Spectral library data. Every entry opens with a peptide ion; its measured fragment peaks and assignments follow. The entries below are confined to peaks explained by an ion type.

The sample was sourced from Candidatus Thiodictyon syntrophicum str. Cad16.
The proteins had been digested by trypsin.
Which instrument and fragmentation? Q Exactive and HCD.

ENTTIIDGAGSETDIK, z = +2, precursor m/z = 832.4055
* (130.09, 3) = y(1)-NH3+
* (147.11, 9) = y(1)+
* (199.07, 2) = SE-H2O internal
* (216.10, 7) = a(2)+
* (217.08, 2) = SE internal
* (226.08, 11) = b(2)-H2O+
* (227.07, 3) = b(2)-NH3+
* (244.09, 20) = b(2)+
* (260.20, 14) = y(2)+
* (327.13, 14) = b(3)-H2O+
* (328.11, 3) = b(3)-NH3+
* (345.14, 8) = b(3)+
* (357.18, 3) = IDGA internal
* (375.22, 3) = y(3)+
* (428.18, 49) = b(4)-H2O+
* (446.19, 9) = b(4)+
* (476.27, 10) = y(4)+
* (531.28, 7) = a(5)+
* (541.26, 22) = b(5)-H2O+
* (559.27, 7) = b(5)+
* (605.32, 3) = y(5)+
* (654.35, 2) = b(6)-H2O+
* (672.36, 2) = b(6)+
* (692.35, 7) = y(6)+
* (749.37, 27) = y(7)+
* (820.40, 13) = y(8)+
* (877.43, 55) = y(9)+
* (992.45, 77) = y(10)+
* (1087.53, 7) = y(11)-H2O+
* (1105.54, 100) = y(11)+
* (1218.62, 26) = y(12)+
* (1319.67, 12) = y(13)+
* (1420.72, 3) = y(14)+
Match probability: 99%

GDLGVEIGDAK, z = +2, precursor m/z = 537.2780
* (129.10, 18) = y(1)-H2O+
* (130.09, 4) = y(1)-NH3+
* (147.11, 8) = y(1)+
* (157.10, 7) = GV internal
* (171.11, 5) = LG internal
* (173.06, 6) = b(2)+
* (200.14, 13) = y(2)-H2O+
* (201.12, 8) = y(2)-NH3+
* (218.15, 50) = y(2)+
* (229.12, 7) = DL internal
* (286.14, 23) = b(3)+
* (315.17, 5) = y(3)-H2O+
* (325.15, 16) = b(4)-H2O+
* (333.18, 6) = y(3)+
* (343.16, 19) = b(4)+
* (390.20, 29) = y(4)+
* (503.28, 42) = y(5)+
* (553.26, 5) = b(6)-H2O+
* (614.31, 21) = y(6)-H2O+
* (632.32, 84) = y(6)+
* (731.39, 28) = y(7)+
* (788.41, 100) = y(8)+
Match probability: 99%

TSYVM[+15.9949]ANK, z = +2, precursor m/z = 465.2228
* (129.10, 56) = y(1)-H2O+
* (130.09, 17) = y(1)-NH3+
* (136.08, 100) = imm. Y
* (147.11, 29) = y(1)+
* (161.09, 59) = a(2)+
* (189.09, 14) = b(2)+
* (261.16, 33) = y(2)+
* (332.19, 9) = y(3)+
* (334.14, 8) = b(3)-H2O+
* (352.15, 7) = b(3)+
* (415.23, 11) = y(4)-CH4SO+
* (479.23, 17) = y(4)+
* (514.30, 28) = y(5)-CH4SO+
* (578.30, 58) = y(5)+
* (677.36, 38) = y(6)-CH4SO+
* (741.36, 32) = y(6)+
Match probability: 99%

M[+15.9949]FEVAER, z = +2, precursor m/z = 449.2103
* (120.08, 19) = imm. F
* (158.09, 23) = y(1)-NH3+
* (175.12, 75) = y(1)+
* (267.12, 58) = a(2)+
* (295.11, 12) = b(2)+
* (304.16, 7) = y(2)+
* (358.17, 7) = y(3)-NH3+
* (360.15, 6) = b(3)-CH4SO+
* (375.20, 45) = y(3)+
* (417.21, 50) = precursor-CH4SO++
* (424.15, 26) = b(3)+
* (474.27, 100) = y(4)+
* (585.30, 23) = y(5)-H2O+
* (603.31, 94) = y(5)+
* (750.38, 29) = y(6)+
Match probability: 99%